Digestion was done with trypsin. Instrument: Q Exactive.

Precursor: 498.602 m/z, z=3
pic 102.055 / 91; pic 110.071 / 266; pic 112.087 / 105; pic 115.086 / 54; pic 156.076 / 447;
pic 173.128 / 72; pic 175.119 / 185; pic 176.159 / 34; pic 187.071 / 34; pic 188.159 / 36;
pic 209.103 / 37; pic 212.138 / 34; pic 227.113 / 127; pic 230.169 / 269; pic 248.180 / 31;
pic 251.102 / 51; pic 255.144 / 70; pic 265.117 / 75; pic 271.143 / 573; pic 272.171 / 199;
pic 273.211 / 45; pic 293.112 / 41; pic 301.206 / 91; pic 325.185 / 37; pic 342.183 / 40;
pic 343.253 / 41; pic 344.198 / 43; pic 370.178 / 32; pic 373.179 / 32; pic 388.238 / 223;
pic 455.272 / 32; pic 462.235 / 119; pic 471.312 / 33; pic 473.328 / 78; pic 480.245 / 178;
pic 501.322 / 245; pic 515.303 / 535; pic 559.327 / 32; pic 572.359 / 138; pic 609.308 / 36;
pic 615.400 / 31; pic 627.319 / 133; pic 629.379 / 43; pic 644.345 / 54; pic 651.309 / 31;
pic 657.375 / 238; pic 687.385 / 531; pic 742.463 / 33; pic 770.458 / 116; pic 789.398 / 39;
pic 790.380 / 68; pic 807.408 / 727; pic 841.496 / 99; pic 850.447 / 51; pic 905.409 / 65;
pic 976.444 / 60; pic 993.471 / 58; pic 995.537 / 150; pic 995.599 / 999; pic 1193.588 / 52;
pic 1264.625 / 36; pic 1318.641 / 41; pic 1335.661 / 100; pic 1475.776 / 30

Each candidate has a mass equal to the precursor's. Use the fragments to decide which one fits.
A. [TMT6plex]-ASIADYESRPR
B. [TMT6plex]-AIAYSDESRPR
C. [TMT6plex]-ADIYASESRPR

[TMT6plex]-ASIADYESRPR, choice A. b and y ions matched: 13 for A, 7 for B and 7 for C.

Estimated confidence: 0.99
Annotation:
mz,ion
102.055,Imm-E
112.087,Imm-R-NH3
175.119,y1
187.071,internal AD
230.169,whole tag
255.144,y2-NH3
265.117,internal YE-CO
272.171,y2
273.211,a1
293.112,internal YE
301.206,b1
373.179,internal ESR
388.238,b2
473.328,a3
501.322,b3
515.303,y4
572.359,b4
627.319,y5-NH3
644.345,y5
687.385,b5
789.398,y6-H2O
790.380,y6-NH3
807.408,y6
850.447,b6
905.409,y7-NH3
976.444,y8-NH3
993.471,y8
1193.588,y10